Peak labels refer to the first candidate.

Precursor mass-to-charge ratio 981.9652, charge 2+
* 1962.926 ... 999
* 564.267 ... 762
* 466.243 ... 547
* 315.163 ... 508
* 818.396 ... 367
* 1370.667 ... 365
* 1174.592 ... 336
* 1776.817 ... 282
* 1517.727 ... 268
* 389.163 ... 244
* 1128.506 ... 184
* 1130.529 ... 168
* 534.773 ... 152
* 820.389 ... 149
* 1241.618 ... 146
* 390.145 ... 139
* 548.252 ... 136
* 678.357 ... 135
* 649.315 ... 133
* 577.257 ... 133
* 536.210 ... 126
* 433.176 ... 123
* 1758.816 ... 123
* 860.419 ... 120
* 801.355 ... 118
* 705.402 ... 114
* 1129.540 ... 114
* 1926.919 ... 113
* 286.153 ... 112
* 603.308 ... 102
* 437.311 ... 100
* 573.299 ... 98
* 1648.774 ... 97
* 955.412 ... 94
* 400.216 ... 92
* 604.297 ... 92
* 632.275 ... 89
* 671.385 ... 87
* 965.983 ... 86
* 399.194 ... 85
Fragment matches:
b3: 315.163
y4: 466.243
y5: 603.308
y7-NH3: 801.355
y7: 818.396
y9: 1128.506
y10: 1241.618
y11: 1370.667
y12: 1517.727
y13: 1648.774
y14-H2O: 1758.816
y14: 1776.817
parent: 1962.926
Rank 1: SVQMFELFYSQHFSGR - 99%
PTMs: none
Elemental formula: C90H127N23O25S
Error: +3.3 ppm
Matched intensity: 50%
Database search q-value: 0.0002
From protein: Cullin-2 (CUL2, Q13617)
Species: Homo sapiens
Observed mass: 1961.916 Da
Order not fixed by the main ion series: S1-V2, F8-Y9, S10-Q11, F13-R16

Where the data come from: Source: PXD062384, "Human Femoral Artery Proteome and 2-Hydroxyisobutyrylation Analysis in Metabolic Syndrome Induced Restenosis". Organism: Homo sapiens. For digestion, trypsin was used. MS used: timsTOF Pro. Where isotope peaks gave a fragment's charge, it was converted to its singly charged m/z.